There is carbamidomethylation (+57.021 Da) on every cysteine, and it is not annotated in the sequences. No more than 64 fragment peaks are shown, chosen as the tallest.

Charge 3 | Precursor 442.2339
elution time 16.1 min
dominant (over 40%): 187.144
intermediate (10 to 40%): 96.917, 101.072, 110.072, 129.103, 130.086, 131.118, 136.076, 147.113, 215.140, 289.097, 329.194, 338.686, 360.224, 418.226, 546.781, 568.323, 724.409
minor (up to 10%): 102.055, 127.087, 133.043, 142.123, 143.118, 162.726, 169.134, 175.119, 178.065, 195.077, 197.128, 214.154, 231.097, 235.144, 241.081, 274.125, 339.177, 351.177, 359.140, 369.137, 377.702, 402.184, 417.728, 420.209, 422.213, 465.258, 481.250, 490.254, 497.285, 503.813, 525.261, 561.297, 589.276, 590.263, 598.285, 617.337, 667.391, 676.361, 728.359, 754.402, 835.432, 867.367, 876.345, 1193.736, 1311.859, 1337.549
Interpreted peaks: 147.11: y1 | 360.22: y3 | 497.29: y4 | 568.32: y5 | 667.39: y6 | 724.41: y7 | 215.14: b2 | 129.10: y1-H2O | 130.09: y1-NH3 | 418.23: y8-NH3++ | 546.78: y10-H2O++ | 197.13: b2-H2O | 187.14: a2 | 351.18: HNV internal | 422.21: VAHN internal | 101.07: imm. Q | 102.06: imm. E | 110.07: imm. H
Putative IDs:
  TLEEQGVAHNVK (0.99)
Error: +1.2 ppm
Bonds covered: 7 of 11
Protein: NEDD8 ultimate buster 1 (NUB1, Q9Y5A7)
Position in protein: 141-152
Protein's organism: Homo sapiens
Precursor neutral mass: 1323.680 Da
Order not fixed by the main ion series: T1-L2, E3-Q5, N10-V11

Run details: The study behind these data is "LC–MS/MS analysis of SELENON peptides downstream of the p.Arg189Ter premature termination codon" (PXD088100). The sample was taken from Homo sapiens. Recorded for this sample: strain: HEK293; material: cultured cells; genotype: expressing wild-type SELENON (FLAG-tagged); treatment: sodium selenite; dose: 1 µM; extract: FLAG immunoprecipitation, gel-separated. Digest: trypsin. Instrument: Q Exactive, HCD.